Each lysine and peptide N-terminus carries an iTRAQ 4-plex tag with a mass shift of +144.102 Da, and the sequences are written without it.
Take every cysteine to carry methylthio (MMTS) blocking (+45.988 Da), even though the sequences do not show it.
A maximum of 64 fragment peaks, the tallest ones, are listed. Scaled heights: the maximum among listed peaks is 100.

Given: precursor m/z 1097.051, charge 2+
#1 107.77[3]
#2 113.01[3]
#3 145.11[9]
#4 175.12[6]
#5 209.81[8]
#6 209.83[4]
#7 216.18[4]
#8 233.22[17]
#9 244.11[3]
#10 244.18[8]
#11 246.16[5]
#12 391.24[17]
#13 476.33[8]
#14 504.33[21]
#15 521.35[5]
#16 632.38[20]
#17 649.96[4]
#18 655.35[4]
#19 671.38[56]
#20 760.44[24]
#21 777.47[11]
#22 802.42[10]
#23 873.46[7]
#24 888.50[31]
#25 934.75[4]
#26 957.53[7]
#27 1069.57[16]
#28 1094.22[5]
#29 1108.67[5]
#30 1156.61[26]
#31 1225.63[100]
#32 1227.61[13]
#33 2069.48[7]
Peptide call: VFLQQQCSPVAMPQSLAR
Reliability: 0.90
Modifications: only the fixed ones
Monoisotopic mass: 2192.1026 Da
Order not shown by the fragments: P9-V10, P13-L16
Assignments: intact tag (145.11); y_1 (175.12); a_1 (216.18); b_1 (244.18); y_2 (246.16); b_2 (391.24); a_3 (476.33); b_3 (504.33); b_4 (632.38); y_6 (671.38); b_5 (760.44); y_7 (802.42); y_8 (873.46); b_6 (888.50); y_10 (1069.57); y_11 (1156.61)

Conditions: Species in the dataset: Triticum aestivum and Triticum turgidum subsp. durum. Flour extracted with 50% 1-propanol/Tris/DTT (total extractable protein), acetone precipitation, trypsin digestion, iTRAQ 4-plex labelling, high-pH RP fractionation into 12 fractions, nanoLC on PepMap C18 with Q Exactive HF DDA. Recorded for this sample: material: wholemeal flour (grain); extract: total extractable protein (50% 1-propanol, Tris-HCl, DTT), tryptic peptides; itraq mix: control cultivar (114, 116) and ATI-silenced line (115, 117). The peptides come from proteins digested with trypsin. Acquired on Q Exactive HF.